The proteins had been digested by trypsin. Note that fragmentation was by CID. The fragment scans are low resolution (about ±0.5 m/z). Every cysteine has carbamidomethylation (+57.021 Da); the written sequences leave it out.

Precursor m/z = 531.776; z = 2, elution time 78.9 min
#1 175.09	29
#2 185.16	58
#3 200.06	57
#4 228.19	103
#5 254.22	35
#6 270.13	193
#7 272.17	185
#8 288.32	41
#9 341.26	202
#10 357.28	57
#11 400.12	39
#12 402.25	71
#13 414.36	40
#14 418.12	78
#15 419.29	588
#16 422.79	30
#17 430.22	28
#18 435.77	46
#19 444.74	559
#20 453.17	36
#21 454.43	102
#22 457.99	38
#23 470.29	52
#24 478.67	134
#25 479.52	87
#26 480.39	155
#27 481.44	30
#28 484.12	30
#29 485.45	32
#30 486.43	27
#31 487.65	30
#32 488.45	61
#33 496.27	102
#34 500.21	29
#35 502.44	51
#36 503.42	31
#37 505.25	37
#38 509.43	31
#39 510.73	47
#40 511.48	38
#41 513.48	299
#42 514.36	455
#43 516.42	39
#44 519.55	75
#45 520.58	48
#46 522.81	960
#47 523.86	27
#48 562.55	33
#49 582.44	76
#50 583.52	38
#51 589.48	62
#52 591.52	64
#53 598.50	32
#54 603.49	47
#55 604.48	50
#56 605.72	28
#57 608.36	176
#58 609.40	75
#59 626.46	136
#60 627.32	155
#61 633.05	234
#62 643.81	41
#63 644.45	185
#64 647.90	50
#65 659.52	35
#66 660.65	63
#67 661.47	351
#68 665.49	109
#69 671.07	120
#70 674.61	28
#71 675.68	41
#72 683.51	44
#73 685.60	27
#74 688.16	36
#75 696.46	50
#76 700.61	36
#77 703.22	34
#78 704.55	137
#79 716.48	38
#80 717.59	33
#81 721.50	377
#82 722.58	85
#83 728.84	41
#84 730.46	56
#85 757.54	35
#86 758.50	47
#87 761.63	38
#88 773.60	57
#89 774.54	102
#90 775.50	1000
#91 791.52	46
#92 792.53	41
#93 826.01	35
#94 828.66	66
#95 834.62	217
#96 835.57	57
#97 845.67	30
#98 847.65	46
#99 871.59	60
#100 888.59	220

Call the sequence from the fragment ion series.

The uncharged mass of the precursor at m/z 531.776 (2+) is 1061.537 Da.

With water plus a proton (19.018) as the starting point, the y ladder from the C-terminus reads:
y? 185.16: +166.14 = a gap, left open
y? 272.17: +87.01 = S
y? 419.29: +147.12 = F
y? 661.47: +242.18 = a gap that could be E + L/I, or K/Q + N
y? 775.50: +114.03 = N
y? 888.59: +113.09 = L/I
MH+ - last y ion: 173.95 = maybe S + S

b series (read from the N-terminus; start 1.007, a proton):
b2 175.09: +174.08 = maybe S + S
b3 288.32: +113.23 = L/I
b? 644.45: +356.13 = a gap, left open
b? 791.52: +147.07 = F
Delta (MH+ - H2O - last b): 253.01 = a gap that could be P + R

That gives [174.08]LN[242.18]FS[166.14]; these steps do not settle the rest. L stands for leucine or isoleucine, which have the same mass.

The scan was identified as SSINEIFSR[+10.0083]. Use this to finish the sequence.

174.08: SS, 174.064 by calculation
242.18: EI, 242.127 by calculation
166.14: R[+10.0083], 166.109 by calculation
The whole peptide comes to 1061.538 Da, against 1061.537 measured.

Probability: 99%
Fragment annotation:
ion	m/z
b2	175.09
y1	185.16
y2-H2O	254.22
b3-H2O	270.13
y2	272.17
b3	288.32
y3	419.29
y7^2	444.74
b5-NH3 or y4-H2O	514.36
parent-H2O^2	522.81
b6-H2O	626.46
b6-NH3	627.32
b6	644.45
y5	661.47
y6-NH3	758.50
b7-NH3	774.54
y6	775.50
b7	791.52
y7-NH3	871.59
y7	888.59